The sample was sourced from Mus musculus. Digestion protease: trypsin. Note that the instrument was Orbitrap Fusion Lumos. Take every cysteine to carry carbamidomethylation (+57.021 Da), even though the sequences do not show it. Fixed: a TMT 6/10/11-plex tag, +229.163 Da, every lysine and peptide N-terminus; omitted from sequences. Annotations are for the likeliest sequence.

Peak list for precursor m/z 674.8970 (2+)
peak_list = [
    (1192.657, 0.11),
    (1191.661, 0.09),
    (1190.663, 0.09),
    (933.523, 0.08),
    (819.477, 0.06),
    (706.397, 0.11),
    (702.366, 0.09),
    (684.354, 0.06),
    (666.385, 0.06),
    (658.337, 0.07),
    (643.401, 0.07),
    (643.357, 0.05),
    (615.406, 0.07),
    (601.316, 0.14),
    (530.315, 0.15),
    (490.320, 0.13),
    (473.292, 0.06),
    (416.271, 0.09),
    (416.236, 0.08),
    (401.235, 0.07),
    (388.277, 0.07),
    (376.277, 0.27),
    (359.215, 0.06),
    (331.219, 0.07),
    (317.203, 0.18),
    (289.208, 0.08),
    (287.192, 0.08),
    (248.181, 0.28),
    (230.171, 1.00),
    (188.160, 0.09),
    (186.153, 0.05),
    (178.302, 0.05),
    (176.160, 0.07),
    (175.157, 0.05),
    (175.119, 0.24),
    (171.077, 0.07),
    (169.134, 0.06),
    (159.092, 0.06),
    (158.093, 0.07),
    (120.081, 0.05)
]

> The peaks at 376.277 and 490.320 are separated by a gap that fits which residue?
For a gap of 114.043, the match is asparagine (N), with residue mass 114.043.

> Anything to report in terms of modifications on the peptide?
Nope.

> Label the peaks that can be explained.
mz,ion
376.277,y1
490.320,y2
706.397,y4
819.477,y5
933.523,y6
317.203,b1
416.271,b2
530.315,b3
643.401,b4
473.292,y2-NH3
401.235,y5-H2O²⁺
289.208,a1
388.277,a2
615.406,a4
666.385,p-NH3²⁺
230.171,cleaved tag

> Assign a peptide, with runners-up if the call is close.
SVNISENK
P(correct): 0.99

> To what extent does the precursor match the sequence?
Error in ppm: +2.3 (calculated m/z 674.8955).

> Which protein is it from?
Trafficking protein particle complex 8 (Trappc8, A0A286YCX6), residues 1137 to 1144.

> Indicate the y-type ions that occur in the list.
y1, y2, y4, y5 and y6.